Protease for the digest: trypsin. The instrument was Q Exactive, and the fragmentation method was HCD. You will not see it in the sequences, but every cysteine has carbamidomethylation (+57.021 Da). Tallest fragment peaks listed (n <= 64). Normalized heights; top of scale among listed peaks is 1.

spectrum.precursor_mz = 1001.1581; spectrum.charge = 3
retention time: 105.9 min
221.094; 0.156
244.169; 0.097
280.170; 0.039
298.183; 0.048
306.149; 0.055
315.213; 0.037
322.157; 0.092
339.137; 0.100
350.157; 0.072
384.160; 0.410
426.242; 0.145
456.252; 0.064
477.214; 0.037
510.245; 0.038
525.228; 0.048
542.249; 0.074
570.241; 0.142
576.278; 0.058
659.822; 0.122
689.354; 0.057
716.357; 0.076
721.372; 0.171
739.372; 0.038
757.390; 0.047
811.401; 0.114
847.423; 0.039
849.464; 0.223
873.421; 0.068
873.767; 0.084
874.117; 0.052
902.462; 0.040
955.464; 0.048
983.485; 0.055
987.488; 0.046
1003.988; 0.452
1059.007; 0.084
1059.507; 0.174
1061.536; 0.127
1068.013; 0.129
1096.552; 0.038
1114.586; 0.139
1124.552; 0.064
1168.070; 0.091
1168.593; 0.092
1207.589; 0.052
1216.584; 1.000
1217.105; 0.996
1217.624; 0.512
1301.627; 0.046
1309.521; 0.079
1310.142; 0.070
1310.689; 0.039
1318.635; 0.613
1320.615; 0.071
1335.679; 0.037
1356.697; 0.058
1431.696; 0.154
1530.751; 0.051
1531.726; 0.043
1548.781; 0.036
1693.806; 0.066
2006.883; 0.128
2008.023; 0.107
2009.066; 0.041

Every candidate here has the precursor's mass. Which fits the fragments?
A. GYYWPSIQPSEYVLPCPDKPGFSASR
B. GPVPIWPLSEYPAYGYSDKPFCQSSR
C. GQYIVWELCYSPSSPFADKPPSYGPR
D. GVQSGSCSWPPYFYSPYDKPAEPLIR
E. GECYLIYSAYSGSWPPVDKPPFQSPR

Answer: A
Match counts for b and y ions: 19 for A, 0 for B, 0 for C, 1 for D and 0 for E.

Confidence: 99%
Annotated peaks: y22++ = 1216.584 | y12 = 1318.635 | y18++ = 1003.988 | b3 = 384.160 | y8 = 849.464 | y19-NH3++ = 1059.507 | y7 = 721.372 | b2 = 221.094 | y13 = 1431.696 | b4 = 570.241 | y19++ = 1068.013 | y10 = 1061.536 | y12++ = 659.822 | y21++ = 1168.070 | y19-H2O++ = 1059.007 | y13++ = 716.357 | y15 = 1693.806 | y20++ = 1124.552 | internal-PSEYVL = 689.354 | y22-H2O++ = 1207.589 | y14 = 1530.751 | y17++ = 955.464 | y14-NH3++ = 757.390 | y15++ = 847.423